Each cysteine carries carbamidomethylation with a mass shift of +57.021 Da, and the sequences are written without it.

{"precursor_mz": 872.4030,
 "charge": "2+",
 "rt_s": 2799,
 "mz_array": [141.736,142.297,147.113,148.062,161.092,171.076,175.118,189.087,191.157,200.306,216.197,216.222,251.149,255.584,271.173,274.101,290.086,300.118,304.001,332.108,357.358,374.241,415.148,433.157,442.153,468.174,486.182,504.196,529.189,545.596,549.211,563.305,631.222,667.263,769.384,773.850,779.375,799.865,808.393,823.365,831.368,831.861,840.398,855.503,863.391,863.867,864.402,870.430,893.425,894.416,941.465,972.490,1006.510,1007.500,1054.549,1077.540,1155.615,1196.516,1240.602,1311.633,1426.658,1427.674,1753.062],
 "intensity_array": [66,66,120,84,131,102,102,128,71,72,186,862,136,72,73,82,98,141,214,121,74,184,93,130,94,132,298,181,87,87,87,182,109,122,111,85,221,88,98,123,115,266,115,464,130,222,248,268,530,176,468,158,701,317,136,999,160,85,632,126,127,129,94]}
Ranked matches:
1. TSEDAYALNSESSLEK (prob. 99%)
Formula: C72H114N18O32
Monoisotopic mass: 1742.7847 Da
Error: +3.9 ppm
Explained intensity: 44%
Bond coverage: 10 of 15
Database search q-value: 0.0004
Taxon: Bos taurus
What each peak is: 147.11 -> y1 | 161.09 -> a2 | 171.08 -> b2-H2O | 189.09 -> b2 | 300.12 -> b3-H2O | 332.11 -> int SED | 415.15 -> b4-H2O | 433.16 -> b4 | 486.18 -> b5-H2O | 504.20 -> b5 | 563.31 -> y5 | 667.26 -> b6 | 779.38 -> y7 | 863.39 -> parent-H2O++ | 893.43 -> y8 | 1006.51 -> y9 | 1077.54 -> y10 | 1240.60 -> y11 | 1311.63 -> y12 | 1426.66 -> y13 | 1427.67 -> y13 isotope

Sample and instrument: Sample: Bos taurus. Conditions of this sample: material: testes parenchyma. The proteins underwent trypsin digestion. MS/MS on Q Exactive, fragmentation by HCD.